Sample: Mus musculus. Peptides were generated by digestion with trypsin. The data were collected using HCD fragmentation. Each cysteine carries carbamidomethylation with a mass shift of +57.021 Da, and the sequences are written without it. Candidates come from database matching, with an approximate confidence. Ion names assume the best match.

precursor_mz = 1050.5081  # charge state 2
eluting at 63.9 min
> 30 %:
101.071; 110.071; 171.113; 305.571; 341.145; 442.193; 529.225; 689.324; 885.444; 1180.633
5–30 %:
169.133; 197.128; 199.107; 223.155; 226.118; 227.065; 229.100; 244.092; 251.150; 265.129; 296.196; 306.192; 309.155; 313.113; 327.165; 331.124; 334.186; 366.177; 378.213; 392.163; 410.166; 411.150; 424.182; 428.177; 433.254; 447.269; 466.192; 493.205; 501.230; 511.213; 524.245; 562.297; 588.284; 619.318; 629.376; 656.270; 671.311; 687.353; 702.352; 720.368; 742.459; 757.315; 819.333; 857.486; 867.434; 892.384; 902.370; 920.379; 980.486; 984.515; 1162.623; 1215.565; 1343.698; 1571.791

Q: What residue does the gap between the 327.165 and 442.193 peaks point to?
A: Spacing 115.028 -> aspartate (D), residue mass 115.027.

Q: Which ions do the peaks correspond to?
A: 689.324 y6 | 885.444 y8 | 984.515 y9 | 1180.633 y11 | 1343.698 y12 | 1571.791 y14 | 199.107 b2 | 327.165 b3 | 442.193 b4 | 529.225 b5 | 757.315 b7 | 920.379 b8 | 1215.565 b11 | 671.311 y6-18 | 867.434 y8-18 | 1162.623 y11-18 | 309.155 b3-18 | 424.182 b4-18 | 511.213 b5-18 | 902.370 b8-18 | 171.113 a2 | 501.230 a5 | 892.384 a8 | 169.133 internal PV-28 | 197.128 internal PV | 223.155 internal HL-28 | 226.118 internal PQ | 229.100 internal PM | 244.092 internal QD | 251.150 internal HL | 296.196 internal PVV | 313.113 internal QDS-18 | 331.124 internal QDS | 334.186 internal PVH | 341.145 internal PQD | 366.177 internal HLD | 392.163 internal PMY | 428.177 internal PQDS | 433.254 internal VPVH | 447.269 internal PVHL | 562.297 internal PVHLD | 588.284 internal PMYPV | 619.318 internal PVHLDG | 629.376 internal PVVPVH | 656.270 internal PQDSPM | 687.353 internal PMYPVV | 101.071 imm Q | 110.071 imm H

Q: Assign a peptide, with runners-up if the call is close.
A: TPQDSPMYPVVPVHLDGTF
Certainty: 99%
Alternatives: -

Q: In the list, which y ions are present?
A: y6, y8, y9, y11, y12 and y14.

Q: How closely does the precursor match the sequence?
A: We calculate m/z 1050.5090, so the error is -0.8 ppm.

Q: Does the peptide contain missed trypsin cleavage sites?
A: Count: 0.